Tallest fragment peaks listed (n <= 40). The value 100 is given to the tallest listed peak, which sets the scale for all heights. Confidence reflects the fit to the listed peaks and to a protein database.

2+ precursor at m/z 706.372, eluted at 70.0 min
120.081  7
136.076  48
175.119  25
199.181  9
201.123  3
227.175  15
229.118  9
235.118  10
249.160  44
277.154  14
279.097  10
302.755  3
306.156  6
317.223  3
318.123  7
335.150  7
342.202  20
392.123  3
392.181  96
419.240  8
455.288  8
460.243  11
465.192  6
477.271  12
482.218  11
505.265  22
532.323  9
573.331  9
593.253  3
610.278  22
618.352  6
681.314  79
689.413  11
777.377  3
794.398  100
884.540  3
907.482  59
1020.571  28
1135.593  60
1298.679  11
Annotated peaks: y1 +R (175.119); y2 +C[Carbamidomethyl] (335.150); y3 +F (482.218); y4 +Q (610.278); y5 +A (681.314); y6 +L (794.398); y7 +L (907.482); y8 +L (1020.571); y9 +D (1135.593); b2 +IY (277.154); b3 +D (392.181); b4 +L (505.265); b5 +L (618.352); y2-NH3 (318.123); y3-NH3 (465.192); y4-NH3 (593.253); y6-NH3 (777.377); a2 (249.160); a4 (477.271); int LL-CO (199.181); int DL-CO (201.123); int LL (227.175); int DL (229.118); int YD (279.097); int DLL (342.202); int DLLL (455.288); imm. F (120.081); imm. Y (136.076)
First choice: IYDLLLAQFC[Carbamidomethyl]R
Confidence: very high
Modified residues: carbamidomethylation on C10
Theoretical neutral mass: 1410.7330 Da
Intensity explained: 89%
Bond coverage: 9 of 10
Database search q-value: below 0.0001
Measured neutral mass: 1410.729 Da
Order not shown by the fragments: I1-Y2

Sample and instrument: Sample origin: Drosophila melanogaster. The sample: material: flight muscle. Protease used: trypsin. The mass spectrometer used was Q Exactive HF, with HCD as the fragmentation method.